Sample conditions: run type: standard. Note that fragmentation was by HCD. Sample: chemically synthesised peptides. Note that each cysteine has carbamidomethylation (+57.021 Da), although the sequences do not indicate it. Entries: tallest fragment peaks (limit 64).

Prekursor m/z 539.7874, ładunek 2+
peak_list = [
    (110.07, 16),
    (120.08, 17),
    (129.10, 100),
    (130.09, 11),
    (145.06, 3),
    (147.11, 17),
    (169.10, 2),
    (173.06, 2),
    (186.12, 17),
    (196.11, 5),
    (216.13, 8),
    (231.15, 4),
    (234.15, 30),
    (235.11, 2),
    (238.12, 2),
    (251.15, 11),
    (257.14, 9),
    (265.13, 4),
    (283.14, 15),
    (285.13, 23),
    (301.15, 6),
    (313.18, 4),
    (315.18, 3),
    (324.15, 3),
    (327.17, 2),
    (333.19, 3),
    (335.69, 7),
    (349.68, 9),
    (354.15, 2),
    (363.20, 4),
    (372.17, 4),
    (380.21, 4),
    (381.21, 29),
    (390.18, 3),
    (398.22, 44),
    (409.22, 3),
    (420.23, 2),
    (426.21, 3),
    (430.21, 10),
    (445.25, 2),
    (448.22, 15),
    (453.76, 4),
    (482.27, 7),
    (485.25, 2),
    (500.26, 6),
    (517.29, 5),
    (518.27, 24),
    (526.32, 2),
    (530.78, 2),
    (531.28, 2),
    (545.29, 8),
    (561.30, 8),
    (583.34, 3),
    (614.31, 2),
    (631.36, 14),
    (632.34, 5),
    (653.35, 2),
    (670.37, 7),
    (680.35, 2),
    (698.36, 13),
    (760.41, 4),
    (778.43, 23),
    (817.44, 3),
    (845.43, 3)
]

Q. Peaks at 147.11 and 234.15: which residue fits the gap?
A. The peaks are 87.04 apart, matching serine (S) with residue mass 87.03.

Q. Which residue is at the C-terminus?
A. K (lysine).

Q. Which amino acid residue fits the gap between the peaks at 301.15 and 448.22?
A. The observed gap, 147.07, agrees with the residue mass of phenylalanine (F), 147.07.

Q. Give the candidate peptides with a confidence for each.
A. DGKFLHFSK - 0.99

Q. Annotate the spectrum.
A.
147.11 y_1+
234.15 y_2+
381.21 y_3+
518.27 y_4+
631.36 y_5+
778.43 y_6+
453.76 y_7++
482.27 y_8++
173.06 b_2+
301.15 b_3+
448.22 b_4+
561.30 b_5+
698.36 b_6+
349.68 b_6++
845.43 b_7+
129.10 y_1-H2O+
130.09 y_1-NH3+
216.13 y_2-H2O+
363.20 y_3-H2O+
500.26 y_4-H2O+
760.41 y_6-H2O+
445.25 y_7-NH3++
283.14 b_3-H2O+
430.21 b_4-H2O+
680.35 b_6-H2O+
145.06 a_2+
420.23 a_4+
670.37 a_6+
817.44 a_7+
530.78 prec-H2O++
186.12 internal GK
235.11 internal FS
251.15 internal LH
257.14 internal HF-CO
285.13 internal HF
333.19 internal GKF
354.15 internal HFS-H2O
372.17 internal HFS
398.22 internal FLH
485.25 internal LHFS
526.32 internal KFLH
545.29 internal FLHF
110.07 immonium H
120.08 immonium F
531.28 prec-H2O++ M+1

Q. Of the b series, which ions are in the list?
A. b2, b3, b4, b5, b6 and b7.

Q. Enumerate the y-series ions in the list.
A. y1, y2, y3, y4, y5, y6, y7 and y8.